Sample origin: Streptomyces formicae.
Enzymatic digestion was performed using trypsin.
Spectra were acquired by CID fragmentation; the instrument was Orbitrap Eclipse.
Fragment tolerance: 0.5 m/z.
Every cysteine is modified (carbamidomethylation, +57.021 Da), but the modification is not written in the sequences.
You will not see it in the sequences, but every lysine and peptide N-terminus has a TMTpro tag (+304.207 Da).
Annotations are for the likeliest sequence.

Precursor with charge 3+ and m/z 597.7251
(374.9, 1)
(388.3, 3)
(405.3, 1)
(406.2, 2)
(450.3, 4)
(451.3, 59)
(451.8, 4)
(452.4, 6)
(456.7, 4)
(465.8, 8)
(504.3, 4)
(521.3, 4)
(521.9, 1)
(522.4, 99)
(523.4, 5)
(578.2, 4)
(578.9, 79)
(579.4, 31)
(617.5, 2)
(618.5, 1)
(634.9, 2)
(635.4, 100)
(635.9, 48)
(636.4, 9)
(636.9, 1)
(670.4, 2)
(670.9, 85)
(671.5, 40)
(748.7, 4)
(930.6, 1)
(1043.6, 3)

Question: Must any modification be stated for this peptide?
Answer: None to report.

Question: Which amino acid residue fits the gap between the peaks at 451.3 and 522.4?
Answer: The residue matching the gap of 71.1 is alanine (A), residue mass 71.0.

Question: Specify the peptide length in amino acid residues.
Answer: 11 amino acid residues.

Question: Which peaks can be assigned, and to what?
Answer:
y1+: 451.3
y2+: 522.4
y4+: 748.7
b1+: 406.2
b6+: 930.6
b6++: 465.8
b7+: 1043.6
b8++: 578.9
b9++: 635.9
b10++: 670.9
y2-H2O+: 504.3
b6-H2O++: 456.7
y2+ 13C: 523.4

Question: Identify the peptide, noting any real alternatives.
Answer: TPLNSLLILAK
Assignment confidence: 0.99

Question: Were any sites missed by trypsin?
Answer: Zero.

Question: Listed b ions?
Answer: b1, b6, b7, b8, b9 and b10.

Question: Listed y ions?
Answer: y1, y2 and y4.